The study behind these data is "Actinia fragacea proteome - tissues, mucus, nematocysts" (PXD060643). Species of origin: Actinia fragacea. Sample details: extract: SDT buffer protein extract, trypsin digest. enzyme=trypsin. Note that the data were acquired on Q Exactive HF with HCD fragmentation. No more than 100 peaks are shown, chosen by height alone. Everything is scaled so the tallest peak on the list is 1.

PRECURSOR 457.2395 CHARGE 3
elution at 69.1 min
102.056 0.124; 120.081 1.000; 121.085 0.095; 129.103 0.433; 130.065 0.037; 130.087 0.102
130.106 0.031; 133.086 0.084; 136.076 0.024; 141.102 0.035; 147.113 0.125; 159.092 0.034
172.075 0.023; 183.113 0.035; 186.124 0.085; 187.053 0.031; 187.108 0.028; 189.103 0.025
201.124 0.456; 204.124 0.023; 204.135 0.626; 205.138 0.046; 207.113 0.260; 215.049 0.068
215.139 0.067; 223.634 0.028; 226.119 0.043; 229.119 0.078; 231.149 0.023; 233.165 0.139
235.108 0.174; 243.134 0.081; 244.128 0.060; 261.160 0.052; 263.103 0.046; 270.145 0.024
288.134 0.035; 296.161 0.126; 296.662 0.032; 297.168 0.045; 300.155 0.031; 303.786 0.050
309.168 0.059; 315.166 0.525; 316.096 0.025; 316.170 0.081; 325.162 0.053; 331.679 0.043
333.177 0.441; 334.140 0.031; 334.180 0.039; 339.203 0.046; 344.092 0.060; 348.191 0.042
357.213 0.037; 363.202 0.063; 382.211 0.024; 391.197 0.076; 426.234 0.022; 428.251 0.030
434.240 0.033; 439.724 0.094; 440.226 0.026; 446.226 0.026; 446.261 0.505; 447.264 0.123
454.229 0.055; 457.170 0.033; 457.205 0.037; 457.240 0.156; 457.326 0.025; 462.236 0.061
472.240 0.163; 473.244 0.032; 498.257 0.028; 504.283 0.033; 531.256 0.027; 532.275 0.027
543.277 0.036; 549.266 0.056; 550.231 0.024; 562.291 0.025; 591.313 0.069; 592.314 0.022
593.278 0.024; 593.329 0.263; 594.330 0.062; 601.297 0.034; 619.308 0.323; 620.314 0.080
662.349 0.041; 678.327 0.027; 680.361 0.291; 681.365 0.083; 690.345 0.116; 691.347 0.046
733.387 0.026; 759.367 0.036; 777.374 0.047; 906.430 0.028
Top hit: DLKDFASFIEGK (confidence 0.99)
Modified residues: none
Molecular formula: C63H96N14O20
Calculated mass: 1368.6925 Da
Precursor error: +3.0 ppm
Source protein: protein disulfide-isomerase (LOC116305384, A0A6P8IV09)
Residues: 118-129
Order taken from the database: D1-L2
Assigned peaks: 120.081: immonium F, 204.135: y2, 315.166: y3-H2O, 446.261: y4, 201.124: a2, 333.177: y3, 129.103: y1-H2O, 619.308: b5, 680.361: y6, 593.329: y5, 207.113: int SF-CO, 235.108: int SF, 472.240: b4, 457.240: parent+++, 233.165: int FI-CO, 147.113: y1, 102.056: immonium E, 447.264: y4 isotope, 690.345: b6, 130.087: y1-NH3, 121.085: immonium F isotope, 186.124: y2-H2O, 681.365: y6 isotope, 243.134: int IE, 316.170: y3-H2O isotope, 620.314: b5 isotope, 229.119: b2, 391.197: int KDF, 591.313: a5, 215.139: int IE-CO, 594.330: y5 isotope, 462.236: int KDFA, 244.128: int KD, 454.229: b4-H2O, 261.160: int FI, 777.374: b7, 339.203: b3-H2O, 205.138: y2 isotope, 263.103: int DF, 691.347: b6 isotope, 297.168: y5++, 331.679: y6-H2O++, 348.191: int SFI, 662.349: y6-H2O, 334.180: y3 isotope, 357.213: b3, 759.367: b7-H2O, 601.297: b5-H2O, 504.283: int LKDF, 473.244: b4 isotope, 130.106: y1-H2O isotope, 300.155: int IEG, 334.140: int DFA, 428.251: y4-H2O, 187.108: y2-NH3, 906.430: b8-H2O, 223.634: y4++, 733.387: y7-H2O, 562.291: y10-H2O++, 592.314: a5 isotope